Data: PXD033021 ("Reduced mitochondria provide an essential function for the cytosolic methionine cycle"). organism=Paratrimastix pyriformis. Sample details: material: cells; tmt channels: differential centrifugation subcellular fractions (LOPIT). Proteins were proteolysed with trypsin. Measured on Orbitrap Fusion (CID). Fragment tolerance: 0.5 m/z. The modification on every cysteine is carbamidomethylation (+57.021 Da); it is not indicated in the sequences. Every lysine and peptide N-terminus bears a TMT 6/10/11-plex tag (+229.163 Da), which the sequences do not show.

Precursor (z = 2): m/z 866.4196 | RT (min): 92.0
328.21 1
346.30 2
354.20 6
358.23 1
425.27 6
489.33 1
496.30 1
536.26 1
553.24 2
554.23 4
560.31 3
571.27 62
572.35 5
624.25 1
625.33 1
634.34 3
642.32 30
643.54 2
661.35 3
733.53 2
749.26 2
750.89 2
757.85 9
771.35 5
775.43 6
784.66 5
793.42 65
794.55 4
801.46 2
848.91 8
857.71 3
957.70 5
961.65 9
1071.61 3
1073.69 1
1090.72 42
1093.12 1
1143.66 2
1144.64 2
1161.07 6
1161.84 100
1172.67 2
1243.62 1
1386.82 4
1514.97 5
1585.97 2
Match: QMATNWEAPQQAQ (99%)
Elemental formula: C71[13C]4H115N20[15N]O24S
Precursor mass error: -0.2 ppm
Observed mass: 1730.825 Da
Residues the ladder does not order: Q1-M2, P9-Q10, A12-Q13
Annotation: {"346.30": "y3+", "571.27": "y5+", "642.32": "y6+", "771.35": "y7+", "957.70": "y8+", "1071.61": "y9+", "489.33": "b2+", "560.31": "b3+", "661.35": "b4+", "775.43": "b5+", "961.65": "b6+", "1090.72": "b7+", "1161.84": "b8+", "1386.82": "b10+", "1514.97": "b11+", "553.24": "y5-H2O+", "554.23": "y5-NH3+", "1143.66": "b8-H2O+", "857.71": "prec-H2O++", "572.35": "y5+ M+1"}